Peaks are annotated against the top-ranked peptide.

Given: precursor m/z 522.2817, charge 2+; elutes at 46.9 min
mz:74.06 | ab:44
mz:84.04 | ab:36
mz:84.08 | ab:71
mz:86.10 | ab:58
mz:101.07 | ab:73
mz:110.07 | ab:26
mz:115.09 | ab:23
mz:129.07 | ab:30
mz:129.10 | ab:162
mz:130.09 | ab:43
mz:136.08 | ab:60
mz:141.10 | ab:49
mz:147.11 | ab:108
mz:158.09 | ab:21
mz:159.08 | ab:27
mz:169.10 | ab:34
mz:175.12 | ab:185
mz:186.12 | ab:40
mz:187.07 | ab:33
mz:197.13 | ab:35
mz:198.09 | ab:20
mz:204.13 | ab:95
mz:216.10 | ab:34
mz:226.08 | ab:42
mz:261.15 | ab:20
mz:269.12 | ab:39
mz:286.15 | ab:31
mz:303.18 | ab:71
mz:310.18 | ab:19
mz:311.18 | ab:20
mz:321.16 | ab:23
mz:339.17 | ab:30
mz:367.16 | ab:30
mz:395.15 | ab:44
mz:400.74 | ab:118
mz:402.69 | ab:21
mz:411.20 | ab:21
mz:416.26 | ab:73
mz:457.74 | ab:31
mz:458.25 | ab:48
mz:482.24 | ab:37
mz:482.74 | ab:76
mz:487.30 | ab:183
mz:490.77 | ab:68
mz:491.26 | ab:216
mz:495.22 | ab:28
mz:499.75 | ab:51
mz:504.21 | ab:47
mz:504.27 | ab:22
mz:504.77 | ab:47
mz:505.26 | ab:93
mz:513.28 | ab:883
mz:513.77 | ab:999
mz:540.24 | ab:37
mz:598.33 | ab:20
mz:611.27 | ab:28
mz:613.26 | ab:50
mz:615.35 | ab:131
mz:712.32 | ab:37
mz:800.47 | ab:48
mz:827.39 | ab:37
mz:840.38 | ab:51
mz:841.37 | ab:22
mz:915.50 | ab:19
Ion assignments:
- 175.12: y1 +R
- 303.18: y2 +Q
- 416.26: y3 +L
- 487.30: y4 +A
- 615.35: y5 +Q
- 800.47: y6 +K[Carbamidomethyl]
- 400.74: y6(2+)
- 915.50: y7 +D
- 458.25: y7(2+)
- 158.09: y1-NH3
- 286.15: y2-NH3
- 598.33: y5-NH3
- 226.08: b2-H2O
- 411.20: b3-H2O
- 540.24: b4-NH3
- 611.27: b5-NH3
- 101.07: a1
- 216.10: a2
- 513.28: precursor-H2O(2+)
- 513.77: precursor-NH3(2+)
- 84.04: imm(Q-NH3)
- 86.10: imm(L/I)
Plausible peptides:
  QDK[Carbamidomethyl]QALQR (90%)
PTMs: carbamidomethylation on K3 | Elemental formula: C42H74N16O15 | Mass error: -3.0 ppm | Explained intensity: 61% | Bonds covered: 7 of 7 | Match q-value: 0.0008

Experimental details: Experimental condition: organism: Synechococcus; treatment: cyanophage infection. Peptides were produced with trypsin as the protease. For these measurements the instrument was Q Exactive and fragmentation was done by HCD.